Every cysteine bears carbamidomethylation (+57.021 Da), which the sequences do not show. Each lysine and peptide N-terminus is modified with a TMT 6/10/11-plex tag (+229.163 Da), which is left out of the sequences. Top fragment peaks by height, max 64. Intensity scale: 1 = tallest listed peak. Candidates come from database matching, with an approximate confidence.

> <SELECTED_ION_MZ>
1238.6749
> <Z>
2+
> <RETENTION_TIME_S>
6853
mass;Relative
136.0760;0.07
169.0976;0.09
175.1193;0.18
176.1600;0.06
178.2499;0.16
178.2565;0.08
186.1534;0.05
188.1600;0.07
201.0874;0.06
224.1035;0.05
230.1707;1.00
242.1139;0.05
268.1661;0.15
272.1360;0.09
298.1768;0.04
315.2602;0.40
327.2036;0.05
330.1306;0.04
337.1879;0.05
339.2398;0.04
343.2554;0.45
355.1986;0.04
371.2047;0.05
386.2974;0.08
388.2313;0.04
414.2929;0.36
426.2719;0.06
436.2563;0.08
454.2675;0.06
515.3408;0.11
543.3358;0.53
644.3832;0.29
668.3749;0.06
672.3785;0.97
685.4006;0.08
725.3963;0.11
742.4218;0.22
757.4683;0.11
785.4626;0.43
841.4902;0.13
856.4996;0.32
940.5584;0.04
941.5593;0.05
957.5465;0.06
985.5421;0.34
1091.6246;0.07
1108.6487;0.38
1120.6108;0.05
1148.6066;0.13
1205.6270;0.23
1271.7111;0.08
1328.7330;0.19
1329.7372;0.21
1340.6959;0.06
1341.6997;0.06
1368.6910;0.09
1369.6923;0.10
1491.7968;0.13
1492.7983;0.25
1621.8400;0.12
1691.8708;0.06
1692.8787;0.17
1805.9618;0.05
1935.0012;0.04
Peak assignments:
| m/z | ion |
|---|---|
| 175.12 | y1 |
| 388.23 | y3 |
| 685.40 | y6 |
| 742.42 | y7 |
| 841.49 | y8 |
| 940.56 | y9 |
| 1108.65 | y11 |
| 1271.71 | y12 |
| 1328.73 | y13 |
| 1491.80 | y14 |
| 1691.87 | y16 |
| 343.26 | b1 |
| 414.29 | b2 |
| 543.34 | b3 |
| 672.38 | b4 |
| 785.46 | b5 |
| 856.50 | b6 |
| 985.54 | b7 |
| 1148.61 | b8 |
| 1205.63 | b9 |
| 1368.69 | b10 |
| 272.14 | y2-NH3 |
| 371.20 | y3-NH3 |
| 668.37 | y6-NH3 |
| 725.40 | y7-NH3 |
| 1091.62 | y11-NH3 |
| 315.26 | a1 |
| 386.30 | a2 |
| 515.34 | a3 |
| 644.38 | a4 |
| 757.47 | a5 |
| 957.55 | a7 |
| 1120.61 | a8 |
| 1340.70 | a10 |
| 169.10 | internal PA |
| 201.09 | internal AE |
| 224.10 | internal GPS-H2O |
| 242.11 | internal GPS |
| 268.17 | internal PAV |
| 298.18 | internal PSL |
| 327.20 | internal LVN |
| 330.13 | internal AEE |
| 355.20 | internal GPSL |
| 136.08 | immonium Y |
| 230.17 | tag ion |
| 941.56 | y9 M+1 |
| 1329.74 | y13 M+1 |
| 1341.70 | a10 M+1 |
| 1369.69 | b10 M+1 |
Putative peptide: IAEEIAEYGYPAVVGPSLVNR, 99%
Mods: only the fixed ones
Elemental formula: C110[13C]4H179N26[15N]O34
Calculated monoisotopic mass: 2475.3212 Da
Precursor error: +5.7 ppm
Bond coverage: 16 of 20
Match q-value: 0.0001
From protein: Amidohydrolase (Dhaf_1389, B8G2C7)
Neutral mass: 2475.335 Da
Stretches of unproven order: P11-A12, P16-L18, V19-N20

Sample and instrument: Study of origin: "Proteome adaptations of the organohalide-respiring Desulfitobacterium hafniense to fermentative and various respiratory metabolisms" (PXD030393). Taxon: Desulfitobacterium hafniense DCB-2. Conditions of this sample: strain: DCB-2; material: cells; extract: OFF-Gel peptide fraction; fraction: 01. Proteolysis was carried out with trypsin. Acquisition: HCD on Orbitrap Fusion Lumos.